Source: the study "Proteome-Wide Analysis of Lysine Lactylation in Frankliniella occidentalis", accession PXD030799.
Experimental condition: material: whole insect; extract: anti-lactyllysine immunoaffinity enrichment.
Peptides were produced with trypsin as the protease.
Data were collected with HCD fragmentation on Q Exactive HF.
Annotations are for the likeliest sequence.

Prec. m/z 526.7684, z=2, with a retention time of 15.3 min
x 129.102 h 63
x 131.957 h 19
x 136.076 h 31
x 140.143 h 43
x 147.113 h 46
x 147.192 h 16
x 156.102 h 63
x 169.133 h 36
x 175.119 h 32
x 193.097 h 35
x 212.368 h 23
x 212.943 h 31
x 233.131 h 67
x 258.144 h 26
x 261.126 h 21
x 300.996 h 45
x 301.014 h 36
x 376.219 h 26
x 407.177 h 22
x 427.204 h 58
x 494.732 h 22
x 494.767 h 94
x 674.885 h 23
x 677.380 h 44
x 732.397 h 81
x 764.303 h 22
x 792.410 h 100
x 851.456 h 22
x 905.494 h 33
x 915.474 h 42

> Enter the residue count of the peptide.
The peptide is 8 residues long.

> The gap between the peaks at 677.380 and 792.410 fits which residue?
Gap: 115.030 | Match: aspartate (D) | Residue mass: 115.027

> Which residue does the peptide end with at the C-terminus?
Lysine, K.

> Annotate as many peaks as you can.
| m/z | ion |
|---|---|
| 129.102 | y1-H2O+ |
| 147.113 | y1+ |
| 233.131 | a2+ |
| 258.144 | y2-NH3+ |
| 261.126 | b2+ |
| 376.219 | y3+ |
| 494.767 | precursor-CH4SO++ |
| 677.380 | y5+ |
| 792.410 | y6+ |
| 905.494 | y7+ |

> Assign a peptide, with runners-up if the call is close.
M[+15.9949]LDK[+72.0211]TTQK - highly likely, 90%

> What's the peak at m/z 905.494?
m/z 905.494 = y7+; the last 7 residues (LDKTTQK), charge 1+.

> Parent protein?
Paramyosin (LOC113210410, A0A9C6TY76, Frankliniella occidentalis), residues 599 to 606; the same sequence is also encoded elsewhere (other genes: 1).